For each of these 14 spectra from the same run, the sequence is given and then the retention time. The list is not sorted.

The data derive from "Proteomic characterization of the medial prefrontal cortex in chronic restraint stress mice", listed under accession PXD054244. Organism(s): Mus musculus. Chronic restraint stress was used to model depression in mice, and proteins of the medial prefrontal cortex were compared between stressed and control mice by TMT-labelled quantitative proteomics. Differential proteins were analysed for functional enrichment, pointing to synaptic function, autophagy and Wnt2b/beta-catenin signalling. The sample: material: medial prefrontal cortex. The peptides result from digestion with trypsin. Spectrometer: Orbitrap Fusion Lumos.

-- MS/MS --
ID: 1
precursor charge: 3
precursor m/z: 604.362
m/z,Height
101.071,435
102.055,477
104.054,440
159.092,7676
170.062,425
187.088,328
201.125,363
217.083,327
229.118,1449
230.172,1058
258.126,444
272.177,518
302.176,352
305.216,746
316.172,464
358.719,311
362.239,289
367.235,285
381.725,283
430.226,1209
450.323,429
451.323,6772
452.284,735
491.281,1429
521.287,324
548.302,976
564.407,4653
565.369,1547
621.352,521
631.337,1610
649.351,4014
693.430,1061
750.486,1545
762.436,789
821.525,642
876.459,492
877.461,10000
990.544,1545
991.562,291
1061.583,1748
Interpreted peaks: y1 +K[TMTpro] 451.323 | y2 +L 564.407 | y3 +W 750.486 | y4 +A 821.525 | b1 +[TMTpro]-G 362.239 | b2 +E 491.281 | b3 +G 548.302 | b4 +T 649.351 | b5 +L 762.436 | b6 +D 877.461 | b7 +L 990.544 | b8 +A 1061.583 | y3-NH3^2 367.235 | b4-H2O 631.337 | a4 621.352 | int LD-CO 201.125 | int LD 229.118 | int AW 258.126 | Imm-E 102.055 | Imm-W 159.092 | whole tag 305.216
Likeliest peptide: [TMTpro]-GEGTLDLAWLK[TMTpro] [0.99]
Eluted at 53.1 min

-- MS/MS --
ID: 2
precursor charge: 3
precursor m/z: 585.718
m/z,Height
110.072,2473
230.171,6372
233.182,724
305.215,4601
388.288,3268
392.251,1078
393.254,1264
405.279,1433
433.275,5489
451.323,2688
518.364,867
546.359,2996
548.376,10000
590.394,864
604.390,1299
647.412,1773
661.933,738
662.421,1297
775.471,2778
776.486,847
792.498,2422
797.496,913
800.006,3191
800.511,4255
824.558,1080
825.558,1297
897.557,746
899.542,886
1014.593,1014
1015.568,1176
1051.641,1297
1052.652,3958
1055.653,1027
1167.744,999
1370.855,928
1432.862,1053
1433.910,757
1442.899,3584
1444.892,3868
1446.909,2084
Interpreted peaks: y1 +K[TMTpro] 451.323 | y2 +P 548.376 | y6^2 661.933 | b1 +[TMTpro]-Q 433.275 | b2 +I 546.359 | b3 +T 647.412 | b4 +Q 775.471 | b5^2 +K[TMTpro] 604.390 | a1 405.279 | a2 518.364 | int TQK[TMTpro] 662.421 | whole tag 305.215
Likeliest peptide: [TMTpro]-QITQK[TMTpro]PK[TMTpro] [0.99]
Eluted at 23.2 min

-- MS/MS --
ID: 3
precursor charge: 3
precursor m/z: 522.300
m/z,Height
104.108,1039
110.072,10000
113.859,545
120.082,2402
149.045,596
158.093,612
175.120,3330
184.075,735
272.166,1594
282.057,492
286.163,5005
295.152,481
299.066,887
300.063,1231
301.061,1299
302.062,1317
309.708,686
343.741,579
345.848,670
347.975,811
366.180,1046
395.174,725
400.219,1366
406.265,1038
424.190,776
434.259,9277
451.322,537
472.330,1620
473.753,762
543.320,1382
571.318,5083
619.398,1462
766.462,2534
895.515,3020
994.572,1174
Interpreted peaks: y1 +R 175.120 | y4 +ALL 472.330 | y5 +F 619.398 | y6 +F 766.462 | y7 +E 895.515 | y8 +V 994.572 | b1 +[TMTpro]-E 434.259 | b2 +H 571.318 | b2^2 286.163 | b4^2 +VE 400.219 | b5^2 +F 473.753 | y1-NH3 158.093 | a1 406.265 | a2 543.320 | int HVE 366.180 | int EFF 424.190 | Imm-H 110.072 | Imm-F 120.082
Likeliest peptide: [TMTpro]-EHVEFFALLR [0.99]
Eluted at 47.6 min

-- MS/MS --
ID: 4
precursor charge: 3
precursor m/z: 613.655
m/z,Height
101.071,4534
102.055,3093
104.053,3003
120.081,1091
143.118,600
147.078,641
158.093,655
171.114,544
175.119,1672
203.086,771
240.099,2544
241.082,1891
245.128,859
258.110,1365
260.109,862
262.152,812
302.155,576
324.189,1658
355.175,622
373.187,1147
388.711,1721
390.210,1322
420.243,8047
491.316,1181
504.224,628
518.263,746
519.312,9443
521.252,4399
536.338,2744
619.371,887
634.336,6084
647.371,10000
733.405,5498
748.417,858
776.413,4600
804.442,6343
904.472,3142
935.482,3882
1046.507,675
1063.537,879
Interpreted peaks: y1 +R 175.119 | y2 +S 262.152 | y3 +Q 390.210 | y4 +M 521.252 | y5 +L 634.336 | y6 +V 733.405 | y7 +A 804.442 | y8 +M 935.482 | y9 +Q 1063.537 | b1 +[TMTpro]-D 420.243 | b2 +V 519.312 | b3 +Q 647.371 | b4 +E 776.413 | b5 +Q 904.472 | y1-NH3 158.093 | y2-NH3 245.128 | y3-NH3 373.187 | y4-NH3 504.224 | y9-NH3 1046.507 | a2 491.316 | a3 619.371 | a4 748.417 | int AV-CO 143.118 | int AV 171.114 | int MA 203.086 | int QE-H2O 240.099 | int QE 258.110 | int QM 260.109 | int MAV 302.155 | Imm-Q 101.071 | Imm-E 102.055 | Imm-M 104.053
Likeliest peptide: [TMTpro]-DVQEQMAVLMQSR [0.99]
Eluted at 47.2 min

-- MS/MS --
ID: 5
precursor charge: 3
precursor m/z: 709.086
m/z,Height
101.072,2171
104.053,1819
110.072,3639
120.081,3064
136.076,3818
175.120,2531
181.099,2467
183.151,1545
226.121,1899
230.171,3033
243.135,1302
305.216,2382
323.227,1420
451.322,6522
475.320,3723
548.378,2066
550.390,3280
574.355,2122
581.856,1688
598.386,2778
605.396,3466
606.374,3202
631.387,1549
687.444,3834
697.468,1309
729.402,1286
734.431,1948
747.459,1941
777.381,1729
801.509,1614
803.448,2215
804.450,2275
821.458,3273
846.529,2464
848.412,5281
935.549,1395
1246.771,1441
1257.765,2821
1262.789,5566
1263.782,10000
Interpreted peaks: y1 +K[TMTpro] 451.322 | y2 +P 548.378 | y3 +G 605.396 | y5 +IQ 846.529 | b2 +[TMTpro]-GL 475.320 | b4 +MQ 734.431 | b5 +S 821.458 | b5-H2O 803.448 | Imm-Q 101.072 | Imm-M 104.053 | Imm-F 120.081 | whole tag 305.216 | b5-H2O iso1 804.450
Likeliest peptide: [TMTpro]-GLMQSLPTFIQGPK[TMTpro] [0.99]
Eluted at 53.5 min

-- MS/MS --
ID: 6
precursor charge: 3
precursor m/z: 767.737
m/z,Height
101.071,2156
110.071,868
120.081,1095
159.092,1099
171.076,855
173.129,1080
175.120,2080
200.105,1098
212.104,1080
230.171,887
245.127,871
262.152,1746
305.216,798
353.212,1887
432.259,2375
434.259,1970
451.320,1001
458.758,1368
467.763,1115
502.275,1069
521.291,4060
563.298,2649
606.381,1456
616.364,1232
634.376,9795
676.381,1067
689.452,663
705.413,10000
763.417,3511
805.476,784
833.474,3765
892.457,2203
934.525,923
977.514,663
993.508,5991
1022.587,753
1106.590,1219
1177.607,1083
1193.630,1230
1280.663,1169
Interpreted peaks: y1 +R 175.120 | y2 +S 262.152 | y4 +GI 432.259 | y5 +M 563.298 | y6 +L 676.381 | y7 +S 763.417 | y8 +E 892.457 | y9 +T 993.508 | y10 +I 1106.590 | y11 +S 1193.630 | y12 +S 1280.663 | b1 +[TMTpro]-E 434.259 | b2 +S 521.291 | b3 +L 634.376 | b4 +A 705.413 | b5 +Q 833.474 | b6 +T 934.525 | y2-NH3 245.127 | b3-H2O 616.364 | b9-H2O 1177.607 | a3 606.381 | a5 805.476 | int AQ 200.105 | Imm-Q 101.071 | whole tag 305.216
Likeliest peptide: [TMTpro]-ESLAQTSSSITESLMGISR [0.99]
Eluted at 54.8 min

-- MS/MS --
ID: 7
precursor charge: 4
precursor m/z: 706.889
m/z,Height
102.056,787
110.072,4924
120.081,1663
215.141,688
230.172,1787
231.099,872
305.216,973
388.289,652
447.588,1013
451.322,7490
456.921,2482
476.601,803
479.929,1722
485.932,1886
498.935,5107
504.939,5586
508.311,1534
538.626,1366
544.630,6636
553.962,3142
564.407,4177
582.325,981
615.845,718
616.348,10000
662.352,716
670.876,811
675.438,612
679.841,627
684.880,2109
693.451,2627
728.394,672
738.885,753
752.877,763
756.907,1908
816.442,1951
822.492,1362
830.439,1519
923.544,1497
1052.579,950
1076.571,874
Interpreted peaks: y1 +K[TMTpro] 451.322 | y2 +L 564.407 | y3 +E 693.451 | y4 +E 822.492 | y5 +T 923.544 | y6 +E 1052.579 | b3^2 +[TMTpro]-K[TMTpro]YD 508.311 | b5^2 +TD 616.348 | b6^2 +H 684.880 | b6^3 456.921 | b7^2 +S 728.394 | b7^3 485.932 | b8^2 +G 756.907 | b8^3 504.939 | b9^2 +F 830.439 | b9^3 553.962 | y3-H2O 675.438 | int ET 231.099 | Imm-E 102.056 | Imm-H 110.072 | Imm-F 120.081 | whole tag 305.216
Likeliest peptide: [TMTpro]-K[TMTpro]YDTDHSGFIETEELK[TMTpro] [0.99]
Eluted at 34.5 min

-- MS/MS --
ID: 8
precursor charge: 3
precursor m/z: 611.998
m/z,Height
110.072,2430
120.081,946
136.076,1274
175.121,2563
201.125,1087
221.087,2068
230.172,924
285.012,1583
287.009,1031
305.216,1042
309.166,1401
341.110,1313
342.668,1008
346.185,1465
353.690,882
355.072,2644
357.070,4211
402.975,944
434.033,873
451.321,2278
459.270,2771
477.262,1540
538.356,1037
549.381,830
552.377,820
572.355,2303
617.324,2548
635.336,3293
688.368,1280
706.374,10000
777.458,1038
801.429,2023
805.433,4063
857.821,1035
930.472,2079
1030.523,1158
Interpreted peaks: y1 +R 175.121 | y3 +GN 346.185 | y4 +I 459.270 | y5 +I 572.355 | y7 +ND 801.429 | y8 +E 930.472 | b2 +[TMTpro]-GD 477.262 | b4 +GT 635.336 | b5 +A 706.374 | b6 +V 805.433 | b4-H2O 617.324 | b5-H2O 688.368 | whole tag 305.216
Likeliest peptide: [TMTpro]-GDGTAVVENDIIGNR [0.99]
Eluted at 37.8 min

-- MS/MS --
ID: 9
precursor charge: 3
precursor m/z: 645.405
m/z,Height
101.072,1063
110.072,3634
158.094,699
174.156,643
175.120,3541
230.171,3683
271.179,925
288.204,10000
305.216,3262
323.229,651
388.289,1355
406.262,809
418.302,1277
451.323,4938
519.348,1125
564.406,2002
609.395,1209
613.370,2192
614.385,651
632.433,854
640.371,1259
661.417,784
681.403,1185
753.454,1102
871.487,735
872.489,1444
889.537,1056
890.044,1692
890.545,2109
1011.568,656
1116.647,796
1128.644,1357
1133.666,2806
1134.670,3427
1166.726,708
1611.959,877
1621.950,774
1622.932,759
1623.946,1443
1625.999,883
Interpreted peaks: y1 +R 175.120 | y2 +L 288.204 | y5 +PID 613.370 | b1 +[TMTpro]-T 406.262 | b2 +I 519.348 | b3 +I 632.433 | b6^2 +QK[TMTpro]E 661.417 | y1-NH3 158.094 | y2-NH3 271.179 | Imm-Q 101.072 | whole tag 305.216
Likeliest peptide: [TMTpro]-TIIQK[TMTpro]EPIDLR [0.99]
Eluted at 36.6 min

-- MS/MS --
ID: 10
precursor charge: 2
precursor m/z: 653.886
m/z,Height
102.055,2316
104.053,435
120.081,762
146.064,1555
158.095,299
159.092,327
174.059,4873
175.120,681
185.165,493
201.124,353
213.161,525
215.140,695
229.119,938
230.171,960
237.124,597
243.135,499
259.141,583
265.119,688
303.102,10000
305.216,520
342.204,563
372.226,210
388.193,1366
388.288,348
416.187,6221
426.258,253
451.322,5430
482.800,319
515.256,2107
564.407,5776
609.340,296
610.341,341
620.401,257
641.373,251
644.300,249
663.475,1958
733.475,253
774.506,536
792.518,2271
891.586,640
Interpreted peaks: y1 +K[TMTpro] 451.322 | y2 +L 564.407 | y3 +V 663.475 | y4 +E 792.518 | y5 +V 891.586 | b1 +[Acetyl]-M 174.059 | b2 +E 303.102 | b3 +L 416.187 | b4 +V 515.256 | b5 +E 644.300 | y4-H2O 774.506 | a1 146.064 | a3 388.193 | int LV-CO 185.165 | int VE-CO 201.124 | int LV 213.161 | int EL-CO 215.140 | int VE 229.119 | int EL 243.135 | int ELV 342.204 | Imm-E 102.055 | Imm-M 104.053 | whole tag 305.216
Likeliest peptide: [Acetyl]-MELVEVLK[TMTpro] [0.99]
Eluted at 60.3 min

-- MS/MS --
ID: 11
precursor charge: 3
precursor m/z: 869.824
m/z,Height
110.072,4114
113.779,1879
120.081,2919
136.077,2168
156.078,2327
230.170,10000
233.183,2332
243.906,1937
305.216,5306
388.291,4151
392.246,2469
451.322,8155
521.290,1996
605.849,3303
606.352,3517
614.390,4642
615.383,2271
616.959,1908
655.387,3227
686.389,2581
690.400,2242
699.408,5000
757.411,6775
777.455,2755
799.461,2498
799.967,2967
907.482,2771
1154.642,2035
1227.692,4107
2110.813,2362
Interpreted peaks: y1 +K[TMTpro] 451.322 | y2 +Y 614.390 | y3 +Y 777.455 | b1 +[TMTpro]-S 392.246 | b2 +E 521.290 | b5^2 +K[TMTpro]EQ 605.849 | b6^2 +V 655.387 | y4-NH3 907.482 | b7-NH3^2 690.400 | Imm-F 120.081 | Imm-Y 136.077 | whole tag 305.216 | b5^2 iso1 606.352
Likeliest peptide: [TMTpro]-SEK[TMTpro]EQVSISSFYYK[TMTpro] [0.99]
Eluted at 40.7 min

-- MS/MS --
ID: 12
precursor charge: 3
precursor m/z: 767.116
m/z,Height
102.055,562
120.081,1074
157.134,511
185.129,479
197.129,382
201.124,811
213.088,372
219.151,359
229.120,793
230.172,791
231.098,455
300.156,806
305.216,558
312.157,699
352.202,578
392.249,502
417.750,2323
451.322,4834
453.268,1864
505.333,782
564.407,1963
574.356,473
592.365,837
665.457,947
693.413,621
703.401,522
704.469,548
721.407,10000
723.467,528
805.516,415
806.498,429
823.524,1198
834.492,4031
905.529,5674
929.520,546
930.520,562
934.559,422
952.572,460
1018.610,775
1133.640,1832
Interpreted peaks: y1 +K[TMTpro] 451.322 | y2 +L 564.407 | y3 +T 665.457 | y5 +TG 823.524 | y6 +E 952.572 | b1 +[TMTpro]-S 392.249 | b2 +L 505.333 | b3 +S 592.365 | b4 +E 721.407 | b5 +I 834.492 | b6 +A 905.529 | b7 +I 1018.610 | b8 +D 1133.640 | y4-H2O 704.469 | y5-H2O 805.516 | y5-NH3 806.498 | y6-H2O 934.559 | b3-H2O 574.356 | b4-H2O 703.401 | a4 693.413 | int IA-CO 157.134 | int IA 185.129 | int LS 201.124 | int TE-H2O 213.088 | int ID 229.120 | int TE 231.098 | int AID 300.156 | Imm-E 102.055 | whole tag 305.216
Likeliest peptide: [TMTpro]-SLSEIAIDLTETGTLK[TMTpro] [0.99]
Eluted at 58.3 min

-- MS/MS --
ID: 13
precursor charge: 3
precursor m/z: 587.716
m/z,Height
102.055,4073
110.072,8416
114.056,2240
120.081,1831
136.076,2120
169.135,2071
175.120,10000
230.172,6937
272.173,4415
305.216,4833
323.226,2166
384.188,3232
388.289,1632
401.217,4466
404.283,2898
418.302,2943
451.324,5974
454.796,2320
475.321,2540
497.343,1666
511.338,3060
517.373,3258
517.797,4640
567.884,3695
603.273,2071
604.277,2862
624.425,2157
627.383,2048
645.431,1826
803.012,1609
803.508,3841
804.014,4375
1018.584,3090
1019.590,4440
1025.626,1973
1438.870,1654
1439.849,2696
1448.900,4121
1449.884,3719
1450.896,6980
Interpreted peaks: y1 +R 175.120 | y3 +PE 401.217 | y5 +LI 627.383 | b3^2 +[TMTpro]-K[TMTpro]GN 454.796 | b4^2 +I 511.338 | b5^2 +I 567.884 | b6^2 +L 624.425 | y3-NH3 384.188 | Imm-E 102.055 | whole tag 305.216
Likeliest peptide: [TMTpro]-K[TMTpro]GNIILIPER [0.99]
Eluted at 35.5 min

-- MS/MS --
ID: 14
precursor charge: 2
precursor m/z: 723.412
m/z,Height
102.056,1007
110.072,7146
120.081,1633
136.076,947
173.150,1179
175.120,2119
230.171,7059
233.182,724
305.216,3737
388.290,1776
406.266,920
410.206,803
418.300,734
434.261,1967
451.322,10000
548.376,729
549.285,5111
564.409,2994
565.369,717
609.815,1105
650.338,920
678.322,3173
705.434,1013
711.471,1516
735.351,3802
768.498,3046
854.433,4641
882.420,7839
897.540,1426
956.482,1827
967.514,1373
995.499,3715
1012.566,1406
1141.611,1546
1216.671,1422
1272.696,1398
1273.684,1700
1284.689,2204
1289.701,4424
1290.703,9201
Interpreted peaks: y1 +K[TMTpro] 451.322 | y2 +I 564.409 | y3 +F 711.471 | y4 +G 768.498 | y5 +E 897.540 | y6 +D 1012.566 | b1 +[TMTpro]-E 434.261 | b2 +D 549.285 | b3 +E 678.322 | b4 +G 735.351 | b5 +F 882.420 | b6 +I 995.499 | a1 406.266 | a3 650.338 | a6 967.514 | Imm-E 102.056 | Imm-F 120.081 | whole tag 305.216
Likeliest peptide: [TMTpro]-EDEGFIK[TMTpro] [0.99]
Eluted at 34.6 min